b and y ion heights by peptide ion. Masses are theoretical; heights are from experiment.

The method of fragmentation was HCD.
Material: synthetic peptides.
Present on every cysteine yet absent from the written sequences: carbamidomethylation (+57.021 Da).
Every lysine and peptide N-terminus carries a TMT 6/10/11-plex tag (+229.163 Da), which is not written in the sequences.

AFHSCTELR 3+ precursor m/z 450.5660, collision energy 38
448.276 100% "b2"
301.207 51% "b1"
288.203 38% "y2"
175.119 36% "y1"
765.356 32% "y6"
293.171 24% "b3^2"
518.293 24% "y4"
678.324 20% "y5"
336.687 13% "b4^2"
585.335 9% "b3"
417.246 8% "y3"
416.702 5% "b5^2"
451.711 3% "y7^2"
467.226 3% "b6^2"
672.367 3% "b4"
339.666 2% "y5^2"

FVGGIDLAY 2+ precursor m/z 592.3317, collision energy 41
818.461 100% "b6"
590.350 41% "b4"
377.239 25% "b1"
182.081 15% "y1"
476.307 12% "b2"
703.434 12% "b5"
533.328 9% "b3"
253.118 4% "y2"
931.545 3% "b7"

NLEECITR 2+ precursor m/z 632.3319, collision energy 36
875.413 100% "b5"
715.382 75% "b4"
175.119 55% "y1"
586.340 47% "b3"
549.281 36% "y4"
920.451 35% "y7"
678.324 34% "y5"
988.497 29% "b6"
344.213 25% "b1"
807.367 24% "y6"
457.297 20% "b2"
276.167 10% "y2"
389.251 5% "y3"

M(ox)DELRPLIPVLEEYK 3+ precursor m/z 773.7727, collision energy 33
1106.630 100% "y7"
850.021 74% "y12^2"
539.339 67% "y2"
797.424 55% "y4"
376.276 54% "y1"
668.382 54% "y3"
914.543 49% "y13^2"
910.508 48% "y5"
972.056 32% "y14^2"
553.818 29% "y7^2"
826.468 21% "b12^2"
607.344 20% "b8^2"
1429.850 20% "y10"
445.734 19% "b5^2"
621.275 17% "b3"
705.405 16% "b10^2"
761.947 15% "b11^2"
655.871 12% "b9^2"
890.989 12% "b13^2"
1009.577 11% "y6"
492.233 7% "b2"
550.802 7% "b7^2"

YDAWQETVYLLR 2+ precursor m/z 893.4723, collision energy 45
508.260 100% "b2"
175.119 69% "y1"
579.298 63% "b3"
765.377 29% "b4"
393.234 21% "b1"
893.435 16% "b5"
288.203 12% "y2"
1022.478 11% "b6"
564.350 9% "y4"
401.287 8% "y3"
764.466 7% "y6"
1123.526 6% "b7"
1278.684 6% "y10"
663.419 5% "y5"
1021.568 3% "y8"
1207.647 2% "y9"
1393.711 1% "y11"

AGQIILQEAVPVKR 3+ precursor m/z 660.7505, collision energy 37
599.371 100% "b4"
364.753 89% "y4^2"
449.805 89% "y6^2"
712.456 81% "b5"
486.287 75% "b3"
175.119 67% "y1"
728.498 64% "y4"
301.207 39% "b1"
825.540 28% "b6"
358.229 19% "b2"
414.287 19% "y5^2"
634.898 19% "y9^2"
578.356 17% "y8^2"
898.604 17% "y6"
691.440 14% "y10^2"
514.327 11% "y7^2"
827.566 11% "y5"
840.522 11% "y13^2"
903.566 11% "b13^2"
1027.646 11% "y7"
747.982 8% "y11^2"
953.598 8% "b7"
1082.641 6% "b8"
266.692 3% "y2^2"
532.377 3% "y2"
1155.705 3% "y8"

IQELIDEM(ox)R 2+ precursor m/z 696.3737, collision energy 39
941.551 100% "b6"
343.254 97% "b1"
600.355 97% "b3"
175.119 90% "y1"
713.440 86% "b4"
471.313 48% "b2"
1070.593 38% "b7"
826.524 34% "b5"
322.154 31% "y2"
451.197 28% "y3"
1049.493 3% "y8"
566.224 2% "y4"
792.392 2% "y6"
1217.629 2% "b8"

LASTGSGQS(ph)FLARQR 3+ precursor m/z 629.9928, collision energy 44
175.119 100% "y1"
343.254 72% "b1"
414.291 69% "b2"
501.323 59% "b3"
659.393 52% "b5"
602.371 37% "b4"
303.178 31% "y2"
746.425 31% "b6"
803.446 23% "b7"
395.738 20% "y6^2"
265.662 9% "y4^2"
530.316 9% "y4"
322.204 7% "y5^2"
931.505 7% "b8"
479.237 4% "y7^2"
643.400 4% "y5"

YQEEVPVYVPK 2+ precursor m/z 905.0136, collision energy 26
473.328 100% "y2"
878.446 72% "b5"
931.581 52% "y6"
1336.699 36% "b9"
779.377 28% "b4"
1237.630 16% "b8"
572.397 12% "y3"
1074.567 12% "b7"
650.335 9% "b3"
735.460 9% "y4"
393.234 8% "b1"
521.292 7% "b2"
1030.650 6% "y7"
376.276 4% "y1"
1159.692 4% "y8"
1288.735 3% "y9"
1416.794 3% "y10"
834.529 2% "y5"
975.498 2% "b6"

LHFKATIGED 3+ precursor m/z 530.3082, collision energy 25
578.866 100% "b6^2"
635.408 83% "b7^2"
663.919 63% "b8^2"
528.342 58% "b5^2"
492.823 53% "b4^2"
728.440 33% "b9^2"
134.045 23% "y1"
320.109 23% "y3"
433.193 23% "y4"
480.313 20% "b2"
263.087 10% "y2"
240.660 8% "b2^2"
534.241 8% "y5"
314.194 5% "b3^2"
343.254 5% "b1"
555.306 5% "y8^2"
605.278 5% "y6"
623.835 3% "y9^2"
962.536 3% "y7"